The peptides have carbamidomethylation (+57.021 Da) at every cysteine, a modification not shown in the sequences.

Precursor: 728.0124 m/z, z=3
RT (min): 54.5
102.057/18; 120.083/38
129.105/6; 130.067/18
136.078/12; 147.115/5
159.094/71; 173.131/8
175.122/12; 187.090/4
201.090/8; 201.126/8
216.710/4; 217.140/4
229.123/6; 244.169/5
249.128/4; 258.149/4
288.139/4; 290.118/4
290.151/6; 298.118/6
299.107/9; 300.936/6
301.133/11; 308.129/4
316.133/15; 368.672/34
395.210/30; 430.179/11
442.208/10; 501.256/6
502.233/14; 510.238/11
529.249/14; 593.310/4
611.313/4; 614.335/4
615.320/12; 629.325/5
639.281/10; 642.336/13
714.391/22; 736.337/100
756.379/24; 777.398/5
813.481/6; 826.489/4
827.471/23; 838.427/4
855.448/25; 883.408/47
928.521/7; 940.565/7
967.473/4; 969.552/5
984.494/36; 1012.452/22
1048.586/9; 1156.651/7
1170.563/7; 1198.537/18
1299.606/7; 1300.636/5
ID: YHEVLNVEWEFPEDGYR
Confidence: very high, 99%
Calculated mass: 2180.9803 Da | Error: +16.0 ppm | Matched intensity: 70% | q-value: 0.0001 | Order not fixed by the main ion series: Y1-H2, G15-Y16
Assignments:
  736.337 y6
  159.094 imm W
  883.408 y7
  120.083 imm F
  984.494 b8
  368.672 y6^2
  395.210 y3
  855.448 b7
  756.379 b6
  1012.452 y8
  1198.537 y9
  102.057 imm E
  316.133 internal-EW
  529.249 b4
  642.336 b5
  136.078 imm Y
  175.122 y1
  430.179 b3
  510.238 y4
  301.133 b2
  639.281 y5
  442.208 y7^2
  201.126 internal-EV-CO
  501.256 a4
  229.123 internal-EV
  614.335 a5
  288.139 internal-EW-CO
  838.427 b7-NH3
  967.473 b8-NH3

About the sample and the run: The sample: material: bacterial cells; medium: meat simulation medium; time: exponential growth phase. Proteins were cut into peptides with trypsin. Which instrument and fragmentation? Q Exactive HF-X and HCD.